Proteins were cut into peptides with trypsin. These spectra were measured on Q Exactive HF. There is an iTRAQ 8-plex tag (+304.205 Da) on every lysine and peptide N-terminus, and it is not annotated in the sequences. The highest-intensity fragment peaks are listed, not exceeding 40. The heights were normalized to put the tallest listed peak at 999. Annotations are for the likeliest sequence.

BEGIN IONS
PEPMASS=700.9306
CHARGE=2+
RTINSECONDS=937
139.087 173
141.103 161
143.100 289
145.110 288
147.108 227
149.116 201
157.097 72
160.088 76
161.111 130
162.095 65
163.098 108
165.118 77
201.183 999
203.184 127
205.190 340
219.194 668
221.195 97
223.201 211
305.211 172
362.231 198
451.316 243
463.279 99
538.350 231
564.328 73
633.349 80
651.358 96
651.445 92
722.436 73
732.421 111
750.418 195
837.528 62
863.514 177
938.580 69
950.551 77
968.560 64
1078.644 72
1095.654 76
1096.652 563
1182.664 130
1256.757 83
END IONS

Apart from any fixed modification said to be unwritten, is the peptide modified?
No modification to report.

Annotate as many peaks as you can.
whole tag	305.211
b1	362.231
y1	451.316
b2	463.279
y2	538.350
b3	564.328
b4-H2O	633.349
b4	651.358
y3	651.445
a5	722.436
b5-H2O	732.421
b5	750.418
y5	837.528
b6	863.514
y6	938.580
b7	950.551

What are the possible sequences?
GTTSVLSK
Est. probability: 0.99

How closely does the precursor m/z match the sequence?
theoretical_mz=700.9321; error=-2.1 ppm.